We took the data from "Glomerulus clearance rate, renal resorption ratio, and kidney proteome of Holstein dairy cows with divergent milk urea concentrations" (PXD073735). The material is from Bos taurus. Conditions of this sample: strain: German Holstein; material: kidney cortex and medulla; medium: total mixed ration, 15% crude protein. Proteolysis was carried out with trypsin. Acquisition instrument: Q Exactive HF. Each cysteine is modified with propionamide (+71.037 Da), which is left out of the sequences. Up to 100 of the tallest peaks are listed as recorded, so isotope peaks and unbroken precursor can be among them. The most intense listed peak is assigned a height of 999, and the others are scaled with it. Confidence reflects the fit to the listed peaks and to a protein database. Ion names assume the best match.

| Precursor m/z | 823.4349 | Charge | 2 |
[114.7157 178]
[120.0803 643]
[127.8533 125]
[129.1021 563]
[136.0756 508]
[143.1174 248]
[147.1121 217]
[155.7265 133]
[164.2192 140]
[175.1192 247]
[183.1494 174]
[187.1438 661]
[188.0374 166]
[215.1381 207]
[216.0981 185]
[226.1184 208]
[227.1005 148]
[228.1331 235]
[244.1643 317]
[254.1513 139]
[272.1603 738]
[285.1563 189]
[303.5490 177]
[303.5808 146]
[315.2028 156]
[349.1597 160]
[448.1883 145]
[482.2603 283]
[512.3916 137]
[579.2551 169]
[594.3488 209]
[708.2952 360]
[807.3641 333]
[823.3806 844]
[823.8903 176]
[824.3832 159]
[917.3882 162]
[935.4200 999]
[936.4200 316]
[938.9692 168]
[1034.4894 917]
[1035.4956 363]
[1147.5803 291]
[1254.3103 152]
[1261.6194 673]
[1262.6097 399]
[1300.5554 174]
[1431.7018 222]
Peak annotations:
175.1192: y1
187.1438: a2
215.1381: b2
228.1331: internal-IN
244.1643: a3
254.1513: b3-H2O
272.1603: b3
285.1563: internal-GIN
349.1597: y2
482.2603: b5-NH3
579.2551: y4
594.3488: b6-H2O
708.2952: y5
807.3641: y6
935.4200: y7
936.4200: y7 M+1
1034.4894: y8
1035.4956: y8 M+1
1147.5803: y9
1261.6194: y10
1431.7018: y12
Top hit: TLGINLVQVETECR
Certainty: very high
Theoretical neutral mass: 1644.8505 Da; Error: +2.9 ppm; Intensity explained: 55%; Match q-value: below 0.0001; Precursor neutral mass: 1644.855 Da; Stretches of unproven order: T1-L2, T11-E12